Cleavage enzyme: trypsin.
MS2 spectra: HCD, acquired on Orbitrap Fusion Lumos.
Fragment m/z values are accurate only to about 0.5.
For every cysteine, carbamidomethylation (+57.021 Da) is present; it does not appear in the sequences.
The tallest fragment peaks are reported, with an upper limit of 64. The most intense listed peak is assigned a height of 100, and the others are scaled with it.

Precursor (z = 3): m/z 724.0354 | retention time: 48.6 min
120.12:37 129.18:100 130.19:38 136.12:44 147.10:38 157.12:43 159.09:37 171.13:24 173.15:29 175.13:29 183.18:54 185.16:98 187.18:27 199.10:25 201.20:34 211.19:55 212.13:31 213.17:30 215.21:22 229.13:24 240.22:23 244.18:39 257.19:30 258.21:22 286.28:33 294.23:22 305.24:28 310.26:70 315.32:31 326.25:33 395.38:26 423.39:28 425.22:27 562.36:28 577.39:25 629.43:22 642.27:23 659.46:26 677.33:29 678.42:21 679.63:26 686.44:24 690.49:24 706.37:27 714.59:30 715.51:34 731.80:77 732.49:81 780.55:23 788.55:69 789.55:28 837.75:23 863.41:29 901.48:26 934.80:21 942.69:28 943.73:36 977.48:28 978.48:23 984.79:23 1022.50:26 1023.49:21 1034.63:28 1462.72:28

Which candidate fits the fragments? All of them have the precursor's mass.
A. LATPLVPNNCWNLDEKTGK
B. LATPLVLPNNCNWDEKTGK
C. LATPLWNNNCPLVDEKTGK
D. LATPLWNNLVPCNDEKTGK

B
The b and y ion matches total 10 for A, 13 for B, 8 for C and 9 for D.

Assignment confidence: very high, 99%
Labelled peaks: 129.18 [y1-H2O] | 185.16 [b2] | 731.80 [y12^2+] | 788.55 [y13^2+] | 157.12 [a2] | 147.10 [y1] | 159.09 [imm. W] | 286.28 [b3] | 863.41 [y7] | 677.33 [y6] | 977.48 [y8] | 305.24 [y3] | 562.36 [y5] | 1462.72 [y12] | 187.18 [y2-NH3] | 659.46 [y6-H2O] | 901.48 [b9-H2O] | 577.39 [b6-H2O] | 690.49 [b7-H2O] | 686.44 [y18^3+] | 837.75 [y14^2+]